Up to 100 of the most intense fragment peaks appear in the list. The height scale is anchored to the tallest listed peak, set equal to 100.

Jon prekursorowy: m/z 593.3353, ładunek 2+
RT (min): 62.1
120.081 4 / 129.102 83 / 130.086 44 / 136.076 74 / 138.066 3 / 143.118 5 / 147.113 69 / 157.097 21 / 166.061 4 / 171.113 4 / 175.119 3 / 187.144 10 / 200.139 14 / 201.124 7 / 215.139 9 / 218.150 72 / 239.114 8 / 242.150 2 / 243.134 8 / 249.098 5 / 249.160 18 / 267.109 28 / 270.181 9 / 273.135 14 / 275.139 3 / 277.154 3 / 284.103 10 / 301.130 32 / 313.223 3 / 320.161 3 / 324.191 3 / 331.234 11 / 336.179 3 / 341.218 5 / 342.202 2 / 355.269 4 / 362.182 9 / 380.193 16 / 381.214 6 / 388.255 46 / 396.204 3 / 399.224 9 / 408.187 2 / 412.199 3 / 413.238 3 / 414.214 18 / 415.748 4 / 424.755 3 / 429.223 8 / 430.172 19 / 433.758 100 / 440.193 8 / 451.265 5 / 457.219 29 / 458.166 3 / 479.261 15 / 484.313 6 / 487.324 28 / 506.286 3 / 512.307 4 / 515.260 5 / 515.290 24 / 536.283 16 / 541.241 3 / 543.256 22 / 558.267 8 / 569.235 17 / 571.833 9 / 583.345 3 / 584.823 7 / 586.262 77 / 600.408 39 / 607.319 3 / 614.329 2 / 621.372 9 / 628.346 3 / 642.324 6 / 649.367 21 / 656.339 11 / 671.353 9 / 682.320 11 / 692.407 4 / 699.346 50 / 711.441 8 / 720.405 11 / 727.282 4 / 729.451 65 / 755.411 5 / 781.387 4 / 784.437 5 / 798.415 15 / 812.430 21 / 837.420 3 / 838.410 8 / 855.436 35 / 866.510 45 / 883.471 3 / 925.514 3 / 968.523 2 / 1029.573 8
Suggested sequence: [+43.0058]-LYHELVGLAK
Confidence: 0.99
Modified residues: carbamylation on the N-terminus
Chemical formula: C55H88N14O15
Error: +0.6 ppm
Explained intensity: 80%
Bonds covered: 9 of 9
Taxon: Homo sapiens
Observed mass: 1184.656 Da
Labelled peaks:
- 129.102: a(1)
- 130.086: y(1)-17
- 136.076: immonium Y
- 143.118: int. GL-28
- 147.113: y(1)
- 157.097: b(1)
- 171.113: int. GL
- 200.139: y(2)-18
- 201.124: y(2)-17
- 215.139: int. EL-28
- 218.150: y(2)
- 239.114: int. HE-28
- 242.150: int. GLA
- 243.134: int. EL
- 249.098: int. HE-18
- 267.109: int. HE
- 270.181: int. LVG
- 273.135: int. YH-28
- 301.130: int. YH
- 313.223: y(3)-18
- 320.161: b(2)
- 324.191: int. ELV-18
- 331.234: y(3)
- 341.218: int. VGLA
- 342.202: int. ELV
- 362.182: int. HEL-18
- 380.193: int. HEL
- 388.255: y(4)
- 399.224: int. ELVG
- 424.755: y(8)-18(2+)
- 429.223: a(3)
- 430.172: int. YHE
- 433.758: y(8)(2+)
- 457.219: b(3)
- 479.261: int. HELV
- 487.324: y(5)
- 506.286: y(9)-18(2+)
- 515.290: y(9)(2+)
- 543.256: int. YHEL
- 558.267: a(4)
- 584.823: precursor-17(2+)
- 586.262: b(4)
- 600.408: y(6)
- 671.353: a(5)
- 699.346: b(5)
- 711.441: y(7)-18
- 729.451: y(7)
- 798.415: b(6)
- 837.420: b(7)-18
- 855.436: b(7)
- 866.510: y(8)
- 968.523: b(8)
- 1029.573: y(9)

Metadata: Sample from Homo sapiens. Experimental condition: clinical group: histologically normal; time: adult; material: monocytes; extract: basic reversed-phase peptide fractionation; method: basic reversed-phase fractionation, LTQ Orbitrap Elite; fraction: 19. Proteolysis: trypsin. Fragmentation type: HCD.